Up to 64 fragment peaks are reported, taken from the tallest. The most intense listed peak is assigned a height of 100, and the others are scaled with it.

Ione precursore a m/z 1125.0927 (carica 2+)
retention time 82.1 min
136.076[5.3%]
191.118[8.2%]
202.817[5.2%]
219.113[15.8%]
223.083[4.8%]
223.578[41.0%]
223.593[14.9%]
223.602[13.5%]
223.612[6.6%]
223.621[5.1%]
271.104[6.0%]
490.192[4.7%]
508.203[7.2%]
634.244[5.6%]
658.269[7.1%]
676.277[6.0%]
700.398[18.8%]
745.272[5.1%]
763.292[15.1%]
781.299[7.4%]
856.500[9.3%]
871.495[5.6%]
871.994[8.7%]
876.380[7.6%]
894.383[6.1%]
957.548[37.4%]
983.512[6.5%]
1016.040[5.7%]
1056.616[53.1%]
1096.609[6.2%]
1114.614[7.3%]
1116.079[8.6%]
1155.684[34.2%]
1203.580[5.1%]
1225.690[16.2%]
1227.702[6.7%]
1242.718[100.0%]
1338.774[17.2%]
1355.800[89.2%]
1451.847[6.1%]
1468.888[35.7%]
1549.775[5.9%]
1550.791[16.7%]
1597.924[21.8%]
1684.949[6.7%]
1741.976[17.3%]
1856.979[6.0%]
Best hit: FASSDGSEILSVVTRPTNQLK, secure
Calculated mass: 2248.1699 Da | Intensity explained: 77% | Cleavages seen: 12 of 20 | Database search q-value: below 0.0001 | Species: Cajanus cajan
Assignments: [(191.118, "a2"), (219.113, "b2"), (490.192, "b5-H2O"), (508.203, "b5"), (634.244, "b7-H2O"), (700.398, "y6"), (763.292, "b8-H2O"), (781.299, "b8"), (856.500, "y7"), (871.495, "y16++"), (871.994, "y16++ 13C"), (876.380, "b9-H2O"), (894.383, "b9"), (957.548, "y8"), (1016.040, "y19++"), (1056.616, "y9"), (1116.079, "p-H2O++"), (1155.684, "y10"), (1225.690, "y11-NH3"), (1242.718, "y11"), (1338.774, "y12-NH3"), (1355.800, "y12"), (1451.847, "y13-NH3"), (1468.888, "y13"), (1549.775, "b15"), (1597.924, "y14"), (1684.949, "y15"), (1741.976, "y16")]

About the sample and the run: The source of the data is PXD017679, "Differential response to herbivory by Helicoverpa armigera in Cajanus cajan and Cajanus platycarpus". The sample derives from Cajanus cajan. Sample conditions: material: leaf. The digestion used trypsin. Tandem mass spectra were obtained on Q Exactive HF.